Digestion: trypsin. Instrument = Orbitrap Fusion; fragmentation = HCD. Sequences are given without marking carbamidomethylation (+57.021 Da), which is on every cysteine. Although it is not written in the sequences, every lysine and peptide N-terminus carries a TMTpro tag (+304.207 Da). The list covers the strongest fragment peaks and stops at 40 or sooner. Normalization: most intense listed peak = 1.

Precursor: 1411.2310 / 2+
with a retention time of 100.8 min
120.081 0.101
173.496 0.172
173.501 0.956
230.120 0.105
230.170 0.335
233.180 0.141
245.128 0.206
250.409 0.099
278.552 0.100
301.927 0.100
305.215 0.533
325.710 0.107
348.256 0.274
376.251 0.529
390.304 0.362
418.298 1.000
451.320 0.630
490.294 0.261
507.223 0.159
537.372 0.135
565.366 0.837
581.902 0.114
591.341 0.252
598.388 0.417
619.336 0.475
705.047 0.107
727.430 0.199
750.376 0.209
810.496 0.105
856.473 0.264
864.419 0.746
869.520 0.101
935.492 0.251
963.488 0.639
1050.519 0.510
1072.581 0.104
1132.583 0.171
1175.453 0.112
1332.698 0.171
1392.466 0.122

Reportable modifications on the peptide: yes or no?
None.

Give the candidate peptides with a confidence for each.
ANEMNVSPASLASLFEEEFK [0.99]

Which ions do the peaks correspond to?
y1: 451.320
y2: 598.388
y3: 727.430
y4: 856.473
y6: 1132.583
y8: 1332.698
b1: 376.251
b2: 490.294
b3: 619.336
b4: 750.376
b5: 864.419
b6: 963.488
b7: 1050.519
a1: 348.256
a3: 591.341
a6: 935.492
Imm-F: 120.081
cleaved tag: 305.215

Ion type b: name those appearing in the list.
b1, b2, b3, b4, b5, b6 and b7.

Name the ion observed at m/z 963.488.
What appears at m/z 963.488 is b6, namely the first 6 residues (ANEMNV), charge 1+.

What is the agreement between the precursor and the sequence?
The mass error is -0.9 ppm, as the calculated m/z is 1411.2323.

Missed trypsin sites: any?
Zero.